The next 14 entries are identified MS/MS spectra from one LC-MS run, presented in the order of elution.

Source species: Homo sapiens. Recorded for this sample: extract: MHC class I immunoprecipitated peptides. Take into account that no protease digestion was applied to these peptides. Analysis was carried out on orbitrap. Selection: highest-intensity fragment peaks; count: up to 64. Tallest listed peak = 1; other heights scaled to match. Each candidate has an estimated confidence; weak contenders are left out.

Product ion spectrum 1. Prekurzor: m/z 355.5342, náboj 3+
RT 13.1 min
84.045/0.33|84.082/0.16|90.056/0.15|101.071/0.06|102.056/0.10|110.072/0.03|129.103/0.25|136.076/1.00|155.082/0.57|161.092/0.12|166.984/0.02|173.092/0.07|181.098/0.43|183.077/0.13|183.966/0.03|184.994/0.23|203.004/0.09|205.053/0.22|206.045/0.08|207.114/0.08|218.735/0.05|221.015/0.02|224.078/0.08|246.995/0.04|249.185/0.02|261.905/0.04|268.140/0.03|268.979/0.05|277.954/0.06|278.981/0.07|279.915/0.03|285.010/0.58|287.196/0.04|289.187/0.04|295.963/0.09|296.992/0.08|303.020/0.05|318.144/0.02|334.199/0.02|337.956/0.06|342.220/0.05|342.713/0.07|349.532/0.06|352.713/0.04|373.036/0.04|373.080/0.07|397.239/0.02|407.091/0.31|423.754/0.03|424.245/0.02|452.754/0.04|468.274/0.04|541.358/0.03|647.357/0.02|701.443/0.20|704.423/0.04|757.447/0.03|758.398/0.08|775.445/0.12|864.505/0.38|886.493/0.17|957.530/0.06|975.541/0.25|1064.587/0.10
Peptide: EAYQRKKAA
Est. probability: 99%
Molecular formula: C46H77N15O14 | Source protein: Zinc transporter ZIP11 (SLC39A11, Q8N1S5)
Fragment annotation:
* 84.045 = immonium E-18
* 84.082 = immonium K-17
* 90.056 = y1
* 101.071 = immonium Q
* 102.056 = a1
* 136.076 = immonium Y
* 161.092 = y2
* 173.092 = a2
* 183.077 = b2-18
* 287.196 = y5(2+)
* 289.187 = y3
* 342.713 = y6-17(2+)
* 349.532 = precursor-18(3+)
* 424.245 = y7-17(2+)
* 452.754 = b7(2+)
* 468.274 = y8(2+)
* 541.358 = internal QRKK
* 701.443 = y6
* 758.398 = b6-18
* 864.505 = y7
* 886.493 = b7-18
* 957.530 = b8-18
* 975.541 = b8
* 1064.587 = precursor

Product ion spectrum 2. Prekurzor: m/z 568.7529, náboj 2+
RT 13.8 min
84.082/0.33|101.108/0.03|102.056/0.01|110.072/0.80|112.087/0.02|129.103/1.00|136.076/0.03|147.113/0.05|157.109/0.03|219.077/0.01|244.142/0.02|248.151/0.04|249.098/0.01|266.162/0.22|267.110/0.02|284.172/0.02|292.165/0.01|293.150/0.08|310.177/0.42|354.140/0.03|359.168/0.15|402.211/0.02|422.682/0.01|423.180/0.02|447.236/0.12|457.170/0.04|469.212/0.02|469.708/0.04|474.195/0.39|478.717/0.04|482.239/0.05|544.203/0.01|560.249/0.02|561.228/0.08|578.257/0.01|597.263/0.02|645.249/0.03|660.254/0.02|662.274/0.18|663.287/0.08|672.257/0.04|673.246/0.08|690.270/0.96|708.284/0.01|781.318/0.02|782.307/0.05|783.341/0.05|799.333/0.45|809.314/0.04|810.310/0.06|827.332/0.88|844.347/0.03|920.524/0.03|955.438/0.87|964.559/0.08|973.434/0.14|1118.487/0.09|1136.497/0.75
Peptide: RSDDSEHKY
Est. probability: 99%
Molecular formula: C46H69N15O19 | Source protein: Protein O-mannosyl-transferase 1 (POMT1, Q9Y6A1)
Fragment annotation:
* 84.082 = immonium K-17
* 101.108 = immonium K
* 102.056 = immonium E
* 110.072 = immonium H
* 112.087 = immonium R-17
* 136.076 = immonium Y
* 244.142 = b2
* 249.098 = internal EH-18
* 266.162 = internal HK
* 267.110 = internal EH
* 292.165 = y2-18
* 293.150 = y2-17
* 310.177 = y2
* 354.140 = internal SEH
* 359.168 = b3
* 447.236 = y3
* 457.170 = b4-17
* 469.212 = b8-18(2+)
* 469.708 = b8-17(2+)
* 474.195 = b4
* 482.239 = internal SEHK
* 544.203 = b5-17
* 561.228 = b5
* 662.274 = a6
* 672.257 = b6-18
* 673.246 = b6-17
* 690.270 = b6
* 799.333 = a7
* 809.314 = b7-18
* 810.310 = b7-17
* 827.332 = b7
* 1136.497 = precursor

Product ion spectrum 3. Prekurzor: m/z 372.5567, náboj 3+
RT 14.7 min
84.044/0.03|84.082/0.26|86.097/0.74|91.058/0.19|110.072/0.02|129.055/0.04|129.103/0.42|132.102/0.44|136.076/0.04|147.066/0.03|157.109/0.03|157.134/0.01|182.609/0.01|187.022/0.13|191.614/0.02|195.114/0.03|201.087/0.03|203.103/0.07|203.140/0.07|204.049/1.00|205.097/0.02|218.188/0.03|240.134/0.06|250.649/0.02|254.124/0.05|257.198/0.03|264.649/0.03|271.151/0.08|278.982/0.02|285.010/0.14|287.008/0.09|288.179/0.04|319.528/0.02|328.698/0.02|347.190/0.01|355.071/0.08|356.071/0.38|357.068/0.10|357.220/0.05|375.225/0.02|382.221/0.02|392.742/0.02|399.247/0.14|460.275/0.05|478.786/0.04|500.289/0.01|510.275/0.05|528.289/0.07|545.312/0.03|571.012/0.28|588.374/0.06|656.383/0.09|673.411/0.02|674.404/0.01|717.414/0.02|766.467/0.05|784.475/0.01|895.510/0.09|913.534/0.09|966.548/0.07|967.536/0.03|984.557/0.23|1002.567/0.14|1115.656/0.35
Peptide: RNKEKKEAL
Est. probability: 99%
Molecular formula: C47H86N16O15 | Source protein: Regulator of nonsense transcripts 3B (UPF3B, Q9BZI7)
Fragment annotation:
* 84.044 = immonium E-18
* 84.082 = immonium K-17
* 86.097 = immonium L/I
* 132.102 = y1
* 191.614 = b3-17(2+)
* 203.140 = y2
* 254.124 = b2-17
* 264.649 = b4(2+)
* 271.151 = b2
* 328.698 = b5(2+)
* 382.221 = b3-17
* 392.742 = b6(2+)
* 399.247 = b3
* 460.275 = y4
* 510.275 = b4-18
* 528.289 = b4
* 588.374 = y5
* 656.383 = b5
* 717.414 = y6
* 766.467 = b6-18
* 784.475 = b6
* 895.510 = b7-18
* 913.534 = b7
* 966.548 = b8-18
* 967.536 = b8-17
* 984.557 = b8
* 1115.656 = precursor

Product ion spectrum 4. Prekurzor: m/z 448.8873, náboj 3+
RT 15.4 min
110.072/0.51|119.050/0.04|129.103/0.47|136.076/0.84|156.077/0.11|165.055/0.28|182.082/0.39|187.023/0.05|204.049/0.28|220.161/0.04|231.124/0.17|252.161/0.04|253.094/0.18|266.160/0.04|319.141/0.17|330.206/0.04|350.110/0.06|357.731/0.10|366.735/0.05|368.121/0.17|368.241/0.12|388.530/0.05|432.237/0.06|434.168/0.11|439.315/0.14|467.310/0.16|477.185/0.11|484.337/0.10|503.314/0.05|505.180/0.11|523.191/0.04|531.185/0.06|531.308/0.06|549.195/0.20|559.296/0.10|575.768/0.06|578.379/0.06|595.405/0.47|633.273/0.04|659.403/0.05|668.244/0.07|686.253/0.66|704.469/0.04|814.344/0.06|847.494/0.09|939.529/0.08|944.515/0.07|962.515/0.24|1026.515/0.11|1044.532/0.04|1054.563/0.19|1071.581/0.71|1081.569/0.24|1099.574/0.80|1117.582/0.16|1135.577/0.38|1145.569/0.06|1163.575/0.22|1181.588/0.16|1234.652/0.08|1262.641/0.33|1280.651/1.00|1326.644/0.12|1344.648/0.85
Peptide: RM[Oxidation]KVKHDDHY
Est. probability: 99%
Molecular formula: C57H89N19O17S | Source protein: Transcriptional regulator Kaiso (ZBTB33, Q86T24)
Fragment annotation:
* 110.072 = immonium H
* 136.076 = immonium Y
* 182.082 = y1
* 266.160 = b4(2+)
* 319.141 = y2
* 330.206 = b5(2+)
* 368.121 = internal HDD
* 368.241 = b3-64
* 432.237 = b3
* 434.168 = y3
* 467.310 = b4-64
* 503.314 = a4
* 505.180 = internal HDDH
* 531.185 = y4-18
* 531.308 = b4
* 549.195 = y4
* 595.405 = b5-64
* 659.403 = b5
* 668.244 = y5-18
* 686.253 = y5
* 814.344 = y6
* 847.494 = b7-64
* 962.515 = b8-64
* 1026.515 = b8
* 1099.574 = b9-64
* 1135.577 = a9
* 1145.569 = b9-18
* 1163.575 = b9
* 1344.648 = precursor

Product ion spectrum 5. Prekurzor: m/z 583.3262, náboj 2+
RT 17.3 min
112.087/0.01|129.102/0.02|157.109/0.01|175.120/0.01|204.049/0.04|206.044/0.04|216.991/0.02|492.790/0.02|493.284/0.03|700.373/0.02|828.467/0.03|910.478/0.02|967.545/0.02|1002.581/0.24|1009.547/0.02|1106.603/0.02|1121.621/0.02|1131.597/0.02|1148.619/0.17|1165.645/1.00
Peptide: RVNTTQKRY
Est. probability: 90%
Molecular formula: C49H84N18O15 | Source protein: Large ribosomal subunit protein uL4 (RPL4, P36578)
Fragment annotation:
* 112.087 = immonium R-17
* 492.790 = b8(2+)
* 700.373 = b6
* 828.467 = b7
* 910.478 = y7
* 967.545 = b8-17
* 1009.547 = y8
* 1165.645 = precursor

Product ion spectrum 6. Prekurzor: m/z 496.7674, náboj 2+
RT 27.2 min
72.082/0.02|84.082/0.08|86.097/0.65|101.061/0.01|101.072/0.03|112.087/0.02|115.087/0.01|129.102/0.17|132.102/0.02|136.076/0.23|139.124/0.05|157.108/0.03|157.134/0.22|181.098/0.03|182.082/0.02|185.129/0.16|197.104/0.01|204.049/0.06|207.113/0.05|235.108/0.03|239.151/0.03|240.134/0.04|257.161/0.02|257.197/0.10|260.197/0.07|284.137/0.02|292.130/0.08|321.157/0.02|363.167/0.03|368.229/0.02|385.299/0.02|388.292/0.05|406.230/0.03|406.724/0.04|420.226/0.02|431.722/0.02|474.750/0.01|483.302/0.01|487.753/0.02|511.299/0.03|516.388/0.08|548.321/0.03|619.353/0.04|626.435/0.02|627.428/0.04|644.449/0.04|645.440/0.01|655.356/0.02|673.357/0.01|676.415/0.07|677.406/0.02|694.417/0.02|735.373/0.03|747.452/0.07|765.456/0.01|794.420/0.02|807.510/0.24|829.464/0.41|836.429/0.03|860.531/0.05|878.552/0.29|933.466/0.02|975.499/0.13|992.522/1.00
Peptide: RTGPVSGRY
Est. probability: 90%
Molecular formula: C42H69N15O13 | Source protein: Probable E3 ubiquitin-protein ligase DTX2 (DTX2, Q86UW9)
Fragment annotation:
* 72.082 = immonium V
* 112.087 = immonium R-17
* 136.076 = immonium Y
* 182.082 = y1
* 321.157 = y2-17
* 406.230 = b8(2+)
* 483.302 = a5
* 511.299 = b5
* 655.356 = b7
* 735.373 = y7
* 794.420 = b8-17
* 836.429 = y8
* 992.522 = precursor
Further peaks fit a co-eluting peptide: IAYQKKKL/2 at m/z 496.32, with y1 132.102, b2 185.129, y2 260.197, y3 388.292, y4 516.388, y5 644.449, y6 807.510, y7 878.552

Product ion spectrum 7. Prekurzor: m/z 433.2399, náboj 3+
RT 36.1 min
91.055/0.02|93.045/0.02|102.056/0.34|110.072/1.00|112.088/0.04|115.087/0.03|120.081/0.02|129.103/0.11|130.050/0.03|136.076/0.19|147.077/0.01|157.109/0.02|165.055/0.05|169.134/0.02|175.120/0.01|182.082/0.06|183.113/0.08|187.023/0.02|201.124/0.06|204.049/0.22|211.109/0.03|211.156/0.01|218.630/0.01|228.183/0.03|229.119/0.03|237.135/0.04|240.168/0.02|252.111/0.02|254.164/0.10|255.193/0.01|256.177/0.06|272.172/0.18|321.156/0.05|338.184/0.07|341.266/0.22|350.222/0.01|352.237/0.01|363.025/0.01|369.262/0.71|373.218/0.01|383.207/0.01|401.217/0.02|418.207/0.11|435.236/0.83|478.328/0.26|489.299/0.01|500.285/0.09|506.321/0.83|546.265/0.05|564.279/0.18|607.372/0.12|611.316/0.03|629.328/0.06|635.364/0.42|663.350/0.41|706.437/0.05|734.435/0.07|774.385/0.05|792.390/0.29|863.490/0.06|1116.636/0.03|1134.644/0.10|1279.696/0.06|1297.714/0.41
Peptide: RVLHEVEPRY
Est. probability: 99%
Molecular formula: C58H92N18O16 | Source protein: DNA repair endonuclease XPF (ERCC4, Q92889)
Fragment annotation:
* 102.056 = immonium E
* 110.072 = immonium H
* 112.088 = immonium R-17
* 120.081 = b2-17(2+)
* 136.076 = immonium Y
* 182.082 = y1
* 201.124 = internal EV-28
* 211.109 = internal EV-18
* 228.183 = a2
* 229.119 = internal EV
* 254.164 = internal PR
* 256.177 = b2
* 321.156 = y2-17
* 338.184 = y2
* 341.266 = a3
* 350.222 = internal VLH
* 352.237 = b3-17
* 369.262 = b3
* 383.207 = internal EPR
* 418.207 = y3-17
* 435.236 = y3
* 478.328 = a4
* 489.299 = b4-17
* 506.321 = b4
* 546.265 = y4-18
* 564.279 = y4
* 607.372 = a5
* 635.364 = b5
* 663.350 = y5
* 706.437 = a6
* 734.435 = b6
* 774.385 = y6-18
* 792.390 = y6
* 1116.636 = b9
* 1297.714 = precursor

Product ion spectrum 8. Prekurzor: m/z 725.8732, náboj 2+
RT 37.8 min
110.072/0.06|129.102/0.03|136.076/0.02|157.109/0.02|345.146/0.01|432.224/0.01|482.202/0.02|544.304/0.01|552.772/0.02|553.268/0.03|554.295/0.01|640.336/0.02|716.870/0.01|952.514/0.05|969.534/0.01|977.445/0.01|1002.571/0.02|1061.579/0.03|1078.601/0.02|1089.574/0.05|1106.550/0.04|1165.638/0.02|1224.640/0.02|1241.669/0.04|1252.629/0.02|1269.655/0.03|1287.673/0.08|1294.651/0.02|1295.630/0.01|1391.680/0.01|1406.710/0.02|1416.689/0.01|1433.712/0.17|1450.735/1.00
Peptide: RWIRTQQHYY
Est. probability: 90%
Molecular formula: C67H95N21O16
Fragment annotation:
* 110.072 = immonium H
* 136.076 = immonium Y
* 345.146 = y2
* 482.202 = y3
* 716.870 = precursor-18(2+)
* 952.514 = b7-17
* 969.534 = b7
* 977.445 = y7-18
* 1089.574 = b8-17
* 1241.669 = a9
* 1252.629 = b9-17
* 1269.655 = b9
* 1450.735 = precursor

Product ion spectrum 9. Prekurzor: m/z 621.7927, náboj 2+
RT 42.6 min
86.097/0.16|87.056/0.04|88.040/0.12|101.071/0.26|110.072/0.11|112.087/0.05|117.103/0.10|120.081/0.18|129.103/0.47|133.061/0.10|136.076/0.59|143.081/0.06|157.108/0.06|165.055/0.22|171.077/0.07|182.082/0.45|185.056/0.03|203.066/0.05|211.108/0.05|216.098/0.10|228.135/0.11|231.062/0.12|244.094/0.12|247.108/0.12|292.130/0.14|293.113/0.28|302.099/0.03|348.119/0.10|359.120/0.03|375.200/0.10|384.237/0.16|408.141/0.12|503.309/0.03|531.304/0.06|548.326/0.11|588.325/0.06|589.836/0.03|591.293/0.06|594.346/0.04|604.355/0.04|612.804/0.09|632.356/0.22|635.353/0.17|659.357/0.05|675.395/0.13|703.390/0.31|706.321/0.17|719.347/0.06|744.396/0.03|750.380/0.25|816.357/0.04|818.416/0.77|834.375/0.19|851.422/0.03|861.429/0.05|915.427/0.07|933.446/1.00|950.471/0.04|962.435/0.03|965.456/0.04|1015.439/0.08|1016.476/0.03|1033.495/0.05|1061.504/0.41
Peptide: VQRFTADDQY
Est. probability: 99%
Molecular formula: C54H79N15O19 | Source protein: NBAS subunit of NRZ tethering complex (NBAS, A2RRP1)
Fragment annotation:
* 88.040 = immonium D
* 101.071 = immonium Q
* 112.087 = immonium R-17
* 120.081 = immonium F
* 136.076 = immonium Y
* 182.082 = y1
* 203.066 = internal DD-28
* 211.108 = b2-17
* 216.098 = internal DQ-28
* 228.135 = b2
* 231.062 = internal DD
* 244.094 = internal DQ
* 292.130 = y2-18
* 293.113 = y2-17
* 302.099 = internal ADD
* 359.120 = internal DDQ
* 384.237 = b3
* 408.141 = y3-17
* 503.309 = a4
* 531.304 = b4
* 604.355 = a5
* 632.356 = b5
* 675.395 = a6
* 703.390 = b6
* 818.416 = b7
* 915.427 = b8-18
* 933.446 = b8
* 1015.439 = y8
* 1061.504 = b9

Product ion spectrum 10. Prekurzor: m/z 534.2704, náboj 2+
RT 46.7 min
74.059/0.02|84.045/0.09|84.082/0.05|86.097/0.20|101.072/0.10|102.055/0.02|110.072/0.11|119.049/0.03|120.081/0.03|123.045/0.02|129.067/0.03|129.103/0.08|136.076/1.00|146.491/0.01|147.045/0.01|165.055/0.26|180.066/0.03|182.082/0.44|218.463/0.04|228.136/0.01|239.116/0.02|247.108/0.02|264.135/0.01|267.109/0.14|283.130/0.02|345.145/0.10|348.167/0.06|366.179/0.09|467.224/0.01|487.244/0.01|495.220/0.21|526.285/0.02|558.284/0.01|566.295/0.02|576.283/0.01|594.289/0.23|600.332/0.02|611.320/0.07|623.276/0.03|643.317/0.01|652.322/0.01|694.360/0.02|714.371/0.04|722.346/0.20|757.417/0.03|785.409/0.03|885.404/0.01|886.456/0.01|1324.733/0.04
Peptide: RQMALNATY
Est. probability: 99%
Molecular formula: C45H74N14O14S | Source protein: Coatomer subunit gamma-2 (COPG2, Q9UBF2)
Fragment annotation:
* 74.059 = immonium T
* 84.045 = immonium Q-17
* 86.097 = immonium L/I
* 101.072 = immonium Q
* 136.076 = immonium Y
* 182.082 = y1
* 228.136 = internal LN
* 283.130 = y2
* 487.244 = b4
* 600.332 = b5
* 714.371 = b6
* 757.417 = a7
* 785.409 = b7
* 886.456 = b8

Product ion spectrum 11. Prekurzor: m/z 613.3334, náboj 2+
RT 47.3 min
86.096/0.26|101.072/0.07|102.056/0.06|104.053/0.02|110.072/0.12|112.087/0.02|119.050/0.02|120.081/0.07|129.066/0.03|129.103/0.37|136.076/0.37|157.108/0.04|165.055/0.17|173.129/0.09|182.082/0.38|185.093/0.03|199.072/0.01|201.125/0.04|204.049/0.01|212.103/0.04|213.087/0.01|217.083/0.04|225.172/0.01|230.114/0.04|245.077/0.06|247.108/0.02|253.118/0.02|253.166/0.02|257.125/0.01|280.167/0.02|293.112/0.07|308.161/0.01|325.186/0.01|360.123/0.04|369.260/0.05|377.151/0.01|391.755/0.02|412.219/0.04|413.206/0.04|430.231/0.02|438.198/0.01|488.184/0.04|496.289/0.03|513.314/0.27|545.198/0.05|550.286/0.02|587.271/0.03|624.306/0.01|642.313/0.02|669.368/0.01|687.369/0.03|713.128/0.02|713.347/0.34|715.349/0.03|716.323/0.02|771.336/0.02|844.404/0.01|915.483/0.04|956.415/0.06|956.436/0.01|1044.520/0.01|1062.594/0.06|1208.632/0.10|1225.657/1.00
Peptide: RIKDIRMMY
Est. probability: 90%
Molecular formula: C53H92N16O13S2 | Source protein: Acetyl-CoA carboxylase 1 (ACACA, Q13085)
Fragment annotation:
* 86.096 = immonium L/I
* 104.053 = immonium M
* 112.087 = immonium R-17
* 136.076 = immonium Y
* 182.082 = y1
* 253.166 = b2-17
* 391.755 = b6(2+)
* 496.289 = b4-17
* 513.314 = b4
* 713.347 = y5
* 1225.657 = precursor

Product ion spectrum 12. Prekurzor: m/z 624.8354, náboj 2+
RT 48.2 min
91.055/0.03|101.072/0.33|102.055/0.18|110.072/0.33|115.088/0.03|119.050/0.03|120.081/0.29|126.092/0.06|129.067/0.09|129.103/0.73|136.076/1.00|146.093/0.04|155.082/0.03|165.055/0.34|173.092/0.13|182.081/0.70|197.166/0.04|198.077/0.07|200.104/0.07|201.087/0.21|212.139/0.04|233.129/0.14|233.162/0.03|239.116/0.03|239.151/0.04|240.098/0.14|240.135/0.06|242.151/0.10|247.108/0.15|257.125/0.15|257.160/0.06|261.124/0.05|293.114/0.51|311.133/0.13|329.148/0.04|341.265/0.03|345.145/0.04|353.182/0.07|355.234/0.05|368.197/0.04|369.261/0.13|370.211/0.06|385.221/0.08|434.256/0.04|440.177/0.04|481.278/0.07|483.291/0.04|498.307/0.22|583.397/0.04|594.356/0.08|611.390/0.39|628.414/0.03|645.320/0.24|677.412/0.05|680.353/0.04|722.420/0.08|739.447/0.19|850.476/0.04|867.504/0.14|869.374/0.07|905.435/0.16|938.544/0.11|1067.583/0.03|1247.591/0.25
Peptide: KQQLLQQAEY
Est. probability: 99%
Molecular formula: C55H89N15O18 | Source protein: Heat shock factor 2-binding protein (HSF2BP, O75031)
Fragment annotation:
* 101.072 = immonium Q
* 102.055 = immonium E
* 136.076 = immonium Y
* 173.092 = internal AE-28
* 182.081 = y1
* 200.104 = internal QA
* 201.087 = internal AE
* 239.151 = b2-18
* 240.135 = b2-17
* 242.151 = internal QL
* 257.125 = internal QQ
* 257.160 = b2
* 293.114 = y2-18
* 311.133 = internal QAE-18
* 329.148 = internal QAE
* 355.234 = internal QLL
* 368.197 = b3-17
* 370.211 = internal QQL
* 385.221 = b3
* 434.256 = b7(2+)
* 481.278 = b4-17
* 483.291 = internal QQLL
* 498.307 = b4
* 583.397 = a5
* 594.356 = b5-17
* 611.390 = b5
* 722.420 = b6-17
* 739.447 = b6
* 850.476 = b7-17
* 867.504 = b7
* 938.544 = b8
* 1067.583 = b9

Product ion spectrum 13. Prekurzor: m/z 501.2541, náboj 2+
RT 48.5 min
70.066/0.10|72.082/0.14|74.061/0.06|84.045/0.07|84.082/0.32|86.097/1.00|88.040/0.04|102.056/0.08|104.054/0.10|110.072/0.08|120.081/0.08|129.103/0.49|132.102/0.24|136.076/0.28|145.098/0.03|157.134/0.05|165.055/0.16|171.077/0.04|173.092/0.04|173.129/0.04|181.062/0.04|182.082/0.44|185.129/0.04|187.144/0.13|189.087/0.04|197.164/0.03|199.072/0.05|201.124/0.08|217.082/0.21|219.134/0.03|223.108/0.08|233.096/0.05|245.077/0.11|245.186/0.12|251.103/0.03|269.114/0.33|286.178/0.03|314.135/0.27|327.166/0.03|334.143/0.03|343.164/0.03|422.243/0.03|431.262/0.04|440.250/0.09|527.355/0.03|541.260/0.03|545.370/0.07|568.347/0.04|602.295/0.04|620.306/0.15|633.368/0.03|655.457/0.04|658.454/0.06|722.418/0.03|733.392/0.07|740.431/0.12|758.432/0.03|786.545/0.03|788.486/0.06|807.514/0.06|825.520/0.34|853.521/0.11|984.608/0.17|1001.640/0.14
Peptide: KMSSSVISY
Est. probability: 90%
Molecular formula: C43H72N10O15S | Source protein: Protein zwilch homolog (ZWILCH, Q9H900)
Fragment annotation:
* 72.082 = immonium V
* 84.082 = immonium K-17
* 86.097 = immonium L/I
* 104.054 = immonium M
* 136.076 = immonium Y
* 182.082 = y1
* 251.103 = y2-18
* 269.114 = y2
* 602.295 = b6-18
* 620.306 = b6
* 733.392 = b7

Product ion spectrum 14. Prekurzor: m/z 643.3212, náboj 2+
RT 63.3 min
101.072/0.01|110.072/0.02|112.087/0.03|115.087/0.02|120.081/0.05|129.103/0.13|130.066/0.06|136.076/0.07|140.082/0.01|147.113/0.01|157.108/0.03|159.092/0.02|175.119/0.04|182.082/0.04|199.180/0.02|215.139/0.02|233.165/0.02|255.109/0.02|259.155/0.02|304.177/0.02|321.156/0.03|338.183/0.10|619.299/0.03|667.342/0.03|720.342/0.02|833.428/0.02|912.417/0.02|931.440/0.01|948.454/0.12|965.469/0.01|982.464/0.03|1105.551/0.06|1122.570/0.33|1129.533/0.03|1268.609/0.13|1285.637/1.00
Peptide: RFWETLDRY
Est. probability: 99%
Molecular formula: C60H84N16O16 | Source protein: Parafibromin (CDC73, Q6P1J9)
Fragment annotation:
* 112.087 = immonium R-17
* 120.081 = immonium F
* 136.076 = immonium Y
* 159.092 = immonium W
* 182.082 = y1
* 304.177 = b2
* 321.156 = y2-17
* 338.183 = y2
* 619.299 = b4
* 667.342 = y5
* 720.342 = b5
* 833.428 = b6
* 931.440 = b7-17
* 948.454 = b7
* 982.464 = y7
* 1129.533 = y8
* 1285.637 = precursor